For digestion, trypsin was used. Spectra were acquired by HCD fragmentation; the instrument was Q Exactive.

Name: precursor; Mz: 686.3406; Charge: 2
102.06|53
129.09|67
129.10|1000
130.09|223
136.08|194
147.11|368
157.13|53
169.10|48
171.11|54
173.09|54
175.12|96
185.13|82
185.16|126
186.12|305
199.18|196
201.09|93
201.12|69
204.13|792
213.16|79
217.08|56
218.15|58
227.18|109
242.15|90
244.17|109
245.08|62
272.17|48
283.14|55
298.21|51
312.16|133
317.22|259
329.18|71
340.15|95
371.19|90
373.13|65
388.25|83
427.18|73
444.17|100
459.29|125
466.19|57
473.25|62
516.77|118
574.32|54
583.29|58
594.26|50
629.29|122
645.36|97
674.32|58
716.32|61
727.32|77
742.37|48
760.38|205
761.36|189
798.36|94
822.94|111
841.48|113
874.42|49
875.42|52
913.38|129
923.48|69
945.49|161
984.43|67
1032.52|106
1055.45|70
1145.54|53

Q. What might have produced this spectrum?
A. (-17.03)-QDISGKDADAALGK
Confidence: very high, 99%

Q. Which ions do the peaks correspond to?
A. 147.11 is y1+, 204.13 is y2+, 317.22 is y3+, 388.25 is y4+, 459.29 is y5+, 574.32 is y6+, 645.36 is y7+, 760.38 is y8+, 945.49 is y10+, 473.25 is y10++, 1032.52 is y11+, 516.77 is y11++, 340.15 is b3+, 427.18 is b4+, 727.32 is b7+, 798.36 is b8+, 913.38 is b9+, 984.43 is b10+, 1055.45 is b11+, 129.10 is y1-H2O+, 130.09 is y1-NH3+, 186.12 is y2-H2O+, 742.37 is y8-H2O+, 466.19 is b5-H2O+, 312.16 is a3+, 157.13 is int(AL-CO), 171.11 is int(LG), 185.13 is int(AL), 201.12 is int(IS), 242.15 is int(ALG), 371.19 is int(DAAL), 373.13 is int(DADA)

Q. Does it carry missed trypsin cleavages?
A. Total missed: 1 (after K6).